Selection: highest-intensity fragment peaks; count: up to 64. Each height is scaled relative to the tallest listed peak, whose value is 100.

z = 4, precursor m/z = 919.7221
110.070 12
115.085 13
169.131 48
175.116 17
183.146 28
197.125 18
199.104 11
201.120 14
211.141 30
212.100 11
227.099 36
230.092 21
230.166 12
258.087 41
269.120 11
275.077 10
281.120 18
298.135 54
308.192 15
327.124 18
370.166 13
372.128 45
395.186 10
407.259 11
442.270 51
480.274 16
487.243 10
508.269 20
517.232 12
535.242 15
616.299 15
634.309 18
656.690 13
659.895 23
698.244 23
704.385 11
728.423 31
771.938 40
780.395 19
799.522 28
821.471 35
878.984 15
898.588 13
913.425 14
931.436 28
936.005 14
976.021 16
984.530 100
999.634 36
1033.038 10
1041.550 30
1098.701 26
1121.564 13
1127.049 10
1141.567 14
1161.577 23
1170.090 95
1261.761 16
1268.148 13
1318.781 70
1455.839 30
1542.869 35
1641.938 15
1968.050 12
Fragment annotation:
* 175.116 = y_1 +R
* 442.270 = y_4 +PGI
* 799.522 = y_5 +K[TMT6plex]
* 898.588 = y_6 +V
* 999.634 = y_7 +T
* 1098.701 = y_8 +V
* 1261.761 = y_9 +Y
* 1318.781 = y_10 +G
* 659.895 = y_10^2+
* 1455.839 = y_11 +H
* 728.423 = y_11^2+
* 1542.869 = y_12 +S
* 771.938 = y_12^2+
* 1641.938 = y_13 +V
* 821.471 = y_13^2+
* 878.984 = y_14^2+ +D
* 936.005 = y_15^2+ +N
* 1968.050 = y_16 +P
* 984.530 = y_16^2+
* 656.690 = y_16^3+
* 1041.550 = y_17^2+ +N
* 1121.564 = y_18^2+ +C[Carbamidomethyl]
* 1170.090 = y_19^2+ +P
* 780.395 = y_19^3+
* 1268.148 = y_21^2+ +PV
* 201.120 = b_2 +VT
* 487.243 = b_5 +GTQ
* 634.309 = b_6 +F
* 931.436 = b_9 +PEA
* 1141.567 = b_11 +PL
* 976.021 = y_16-17^2+
* 1033.038 = y_17-17^2+
* 1161.577 = y_19-17^2+
* 616.299 = b_6-18
* 913.425 = b_9-18
* 169.131 = PV-28 internal
* 183.146 = PL-28 internal
* 197.125 = PV internal
* 199.104 = PE-28 internal
* 211.141 = PL internal
* 212.100 = NP internal
* 227.099 = PE internal
* 230.092 = PC[Carbamidomethyl]-28 internal
* 258.087 = PC[Carbamidomethyl] internal
* 275.077 = C[Carbamidomethyl]N internal
* 298.135 = PEA internal
* 308.192 = PLP internal
* 327.124 = PND internal
* 372.128 = PC[Carbamidomethyl]N internal
* 395.186 = PEAP internal
* 407.259 = PLPV internal
* 508.269 = PEAPL internal
* 698.244 = PC[Carbamidomethyl]NPND internal
* 110.070 = immonium H
* 230.166 = whole tag
Possible peptides:
- VTGTQFPEAPLPVPC[Carbamidomethyl]NPNDVSHGYVTVK[TMT6plex]PGIR, 99%
Mods: carbamidomethylation on C15 and a TMT 6/10/11-plex tag on K28
Precursor error: -13.3 ppm
Backbone bonds with an ion: 22 of 31
From protein: Bifunctional epoxide hydrolase 2 (Ephx2, P34914)
Species: Mus musculus
Precursor neutral mass: 3674.859 Da
Order taken from the database: V1-T2, G3-Q5, P7-A9, P10-L11, P12-V13, P29-I31

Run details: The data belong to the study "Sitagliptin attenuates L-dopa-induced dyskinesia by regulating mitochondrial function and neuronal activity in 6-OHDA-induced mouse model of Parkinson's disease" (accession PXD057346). Source species: Mus musculus. Experimental condition: run type: fraction series; material: striatum; mixed conditions: vehicle + L-dopa and sitagliptin + L-dopa; fraction: fraction 05. Protein cleavage by trypsin. Instrument: Orbitrap Exploris 240, HCD.